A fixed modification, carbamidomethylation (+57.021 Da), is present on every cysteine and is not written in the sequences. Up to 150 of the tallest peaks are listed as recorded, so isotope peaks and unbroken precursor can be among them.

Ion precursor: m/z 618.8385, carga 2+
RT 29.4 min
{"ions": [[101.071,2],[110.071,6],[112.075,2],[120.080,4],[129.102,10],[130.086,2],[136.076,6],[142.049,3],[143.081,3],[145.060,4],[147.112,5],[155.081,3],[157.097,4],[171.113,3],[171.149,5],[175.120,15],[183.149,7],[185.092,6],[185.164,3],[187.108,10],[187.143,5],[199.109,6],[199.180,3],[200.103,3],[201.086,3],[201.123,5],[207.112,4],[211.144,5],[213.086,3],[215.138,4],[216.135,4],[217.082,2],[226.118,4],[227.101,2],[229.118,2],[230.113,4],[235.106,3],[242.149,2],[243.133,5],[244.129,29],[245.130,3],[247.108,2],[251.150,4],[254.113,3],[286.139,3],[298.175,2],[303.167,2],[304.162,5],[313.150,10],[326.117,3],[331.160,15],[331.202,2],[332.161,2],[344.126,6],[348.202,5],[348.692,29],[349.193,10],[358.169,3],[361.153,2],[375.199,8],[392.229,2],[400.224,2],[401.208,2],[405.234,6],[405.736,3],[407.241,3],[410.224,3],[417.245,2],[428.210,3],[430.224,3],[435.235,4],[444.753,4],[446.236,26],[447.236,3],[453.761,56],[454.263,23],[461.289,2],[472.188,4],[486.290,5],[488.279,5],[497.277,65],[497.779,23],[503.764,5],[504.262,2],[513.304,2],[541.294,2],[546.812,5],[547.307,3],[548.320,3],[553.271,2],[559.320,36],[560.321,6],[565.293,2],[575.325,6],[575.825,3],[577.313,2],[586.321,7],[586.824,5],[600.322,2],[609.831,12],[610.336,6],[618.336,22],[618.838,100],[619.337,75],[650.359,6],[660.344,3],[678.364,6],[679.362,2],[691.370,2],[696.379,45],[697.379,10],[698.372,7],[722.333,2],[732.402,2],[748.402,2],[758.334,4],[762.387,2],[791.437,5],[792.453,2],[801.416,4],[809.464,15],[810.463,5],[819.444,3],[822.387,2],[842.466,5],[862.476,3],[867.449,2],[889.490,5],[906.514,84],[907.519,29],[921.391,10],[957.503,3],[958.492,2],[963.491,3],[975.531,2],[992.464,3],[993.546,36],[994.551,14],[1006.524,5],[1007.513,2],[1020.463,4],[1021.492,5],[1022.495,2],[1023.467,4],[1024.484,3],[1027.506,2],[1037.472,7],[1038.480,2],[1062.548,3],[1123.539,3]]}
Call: SGVSPLHLAAER
Confidence in the match: confident
Modified residues: none
Formula: C53H89N17O17
Calculated mass: 1235.6622 Da
Explained intensity: 75%
Bond coverage: 11 of 11
Order not shown by the fragments: none
Explained peaks: 110.071 [imm(H)]; 129.102 [internal-GV-CO]; 143.081 [internal-AA]; 145.060 [b2]; 157.097 [internal-GV]; 175.120 [y1]; 183.149 [internal-PL-CO]; 185.092 [internal-SP]; 187.108 [internal-VS]; 201.086 [internal-AE]; 211.144 [internal-PL]; 216.135 [a3]; 226.118 [b3-H2O]; 244.129 [b3]; 245.130 [b3 iso1]; 251.150 [internal-LH]; 298.175 [internal-SPL]; 303.167 [a4]; 304.162 [y2]; 313.150 [b4-H2O]; 331.160 [b4]; 332.161 [b4 iso1]; 348.202 [internal-PLH]; 348.692 [y6++]; 349.193 [y6++ iso1]; 358.169 [y3-NH3]; 375.199 [y3]; 405.234 [y7++]; 405.736 [y7++ iso1]; 428.210 [b5]; 435.235 [internal-SPLH]; 444.753 [y8-H2O++]; 446.236 [y4]; 447.236 [y4 iso1]; 453.761 [y8++]; 454.263 [y8++ iso1]; 461.289 [internal-PLHL]; 497.277 [y9++]; 497.779 [y9++ iso1]; 513.304 [a6]; 541.294 [b6]; 546.812 [y10++]; 559.320 [y5]; 560.321 [y5 iso1]; 575.325 [y11++]; 575.825 [y11++ iso1]; 609.831 [precursor-H2O++]; 610.336 [precursor-H2O++ iso1]; 618.838 [precursor++]; 619.337 [precursor++ iso1]; 660.344 [b7-H2O]; 696.379 [y6]; 697.379 [y6 iso1]; 791.437 [b8]; 809.464 [y7]; 810.463 [y7 iso1]; 862.476 [b9]; 889.490 [y8-NH3]; 906.514 [y8]; 907.519 [y8 iso1]; 975.531 [y9-H2O]; 993.546 [y9]; 994.551 [y9 iso1]; 1062.548 [b11]

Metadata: Recorded for this sample: run type: standard. Fragmentation method: HCD. Origin: chemical peptide synthesis.